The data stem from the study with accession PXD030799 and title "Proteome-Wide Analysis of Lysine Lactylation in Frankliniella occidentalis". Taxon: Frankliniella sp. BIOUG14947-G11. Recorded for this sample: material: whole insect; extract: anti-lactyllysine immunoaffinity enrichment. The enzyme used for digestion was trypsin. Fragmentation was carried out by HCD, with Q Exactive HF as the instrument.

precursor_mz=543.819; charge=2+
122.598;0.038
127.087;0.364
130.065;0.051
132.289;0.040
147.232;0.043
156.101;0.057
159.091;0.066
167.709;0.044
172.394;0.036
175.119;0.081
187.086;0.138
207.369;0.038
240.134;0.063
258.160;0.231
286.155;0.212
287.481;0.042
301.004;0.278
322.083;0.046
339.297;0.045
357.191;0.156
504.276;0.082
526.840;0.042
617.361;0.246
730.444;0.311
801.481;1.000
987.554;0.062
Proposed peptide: VWAIIK[Lactyl]ER 0.90
Modified residues: lactylation on K6
Molecular formula: C51H83N13O13
Theoretical neutral mass: 1085.6233 Da
Bond coverage: 6 of 7
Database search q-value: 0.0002
Precursor neutral mass: 1085.623 Da
Stretches of unproven order: K6-E7
Peak labels:
801.481 y6+
730.444 y5+
617.361 y4+
258.160 a2+
286.155 b2+
357.191 b3+
504.276 y3+
175.119 y1+
159.091 immonium W
987.554 y7+